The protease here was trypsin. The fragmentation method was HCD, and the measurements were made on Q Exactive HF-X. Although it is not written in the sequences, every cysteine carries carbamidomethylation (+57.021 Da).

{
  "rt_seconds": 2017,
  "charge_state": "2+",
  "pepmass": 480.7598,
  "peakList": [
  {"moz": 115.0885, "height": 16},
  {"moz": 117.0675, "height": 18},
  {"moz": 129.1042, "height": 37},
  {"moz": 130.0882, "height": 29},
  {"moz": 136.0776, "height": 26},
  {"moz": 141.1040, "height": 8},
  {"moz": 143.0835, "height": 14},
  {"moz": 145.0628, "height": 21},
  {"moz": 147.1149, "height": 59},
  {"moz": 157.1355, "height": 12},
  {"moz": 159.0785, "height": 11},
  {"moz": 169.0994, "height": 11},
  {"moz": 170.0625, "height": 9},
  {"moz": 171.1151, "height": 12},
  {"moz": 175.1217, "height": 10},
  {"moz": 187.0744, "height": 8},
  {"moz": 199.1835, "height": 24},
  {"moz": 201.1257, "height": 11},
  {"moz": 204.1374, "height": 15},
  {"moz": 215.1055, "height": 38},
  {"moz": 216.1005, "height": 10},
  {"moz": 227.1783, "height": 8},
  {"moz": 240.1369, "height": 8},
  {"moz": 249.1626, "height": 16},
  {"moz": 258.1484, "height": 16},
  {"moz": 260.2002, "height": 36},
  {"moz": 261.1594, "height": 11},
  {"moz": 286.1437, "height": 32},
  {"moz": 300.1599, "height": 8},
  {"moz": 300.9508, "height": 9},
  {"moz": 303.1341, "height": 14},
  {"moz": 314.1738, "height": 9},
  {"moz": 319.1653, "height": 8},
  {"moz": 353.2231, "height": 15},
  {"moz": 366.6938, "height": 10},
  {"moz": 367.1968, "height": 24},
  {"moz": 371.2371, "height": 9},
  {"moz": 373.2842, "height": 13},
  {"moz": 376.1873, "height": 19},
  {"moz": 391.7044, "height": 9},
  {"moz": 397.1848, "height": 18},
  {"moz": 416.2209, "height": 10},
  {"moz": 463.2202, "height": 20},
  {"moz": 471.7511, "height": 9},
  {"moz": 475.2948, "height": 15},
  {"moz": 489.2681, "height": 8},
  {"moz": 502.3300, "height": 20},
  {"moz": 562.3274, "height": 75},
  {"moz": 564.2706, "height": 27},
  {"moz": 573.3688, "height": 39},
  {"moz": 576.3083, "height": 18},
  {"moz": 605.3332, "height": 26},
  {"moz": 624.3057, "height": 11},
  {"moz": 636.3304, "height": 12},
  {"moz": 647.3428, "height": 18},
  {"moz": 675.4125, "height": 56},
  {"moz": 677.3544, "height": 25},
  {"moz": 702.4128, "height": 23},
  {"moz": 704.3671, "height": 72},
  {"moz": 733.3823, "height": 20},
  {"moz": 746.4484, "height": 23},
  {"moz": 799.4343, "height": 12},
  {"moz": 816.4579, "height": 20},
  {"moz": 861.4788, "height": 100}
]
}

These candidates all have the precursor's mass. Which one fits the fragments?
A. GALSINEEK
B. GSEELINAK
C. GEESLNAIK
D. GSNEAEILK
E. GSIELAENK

Best fit: D

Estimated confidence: 99%
Explained peaks:
147.11  y1+
260.20  y2+
373.28  y3+
502.33  y4+
573.37  y5+
702.41  y6+
816.46  y7+
145.06  b2+
129.10  y1-H2O+
130.09  y1-NH3+
799.43  y7-NH3+
117.07  a2+
471.75  precursor-H2O++
314.17  internal AEI
Likely interfering peptide: VNAISSGAIK/2 at m/z 480.29, with y5+ 475.29, y6+ 562.33, y7+ 675.41, y8+ 746.45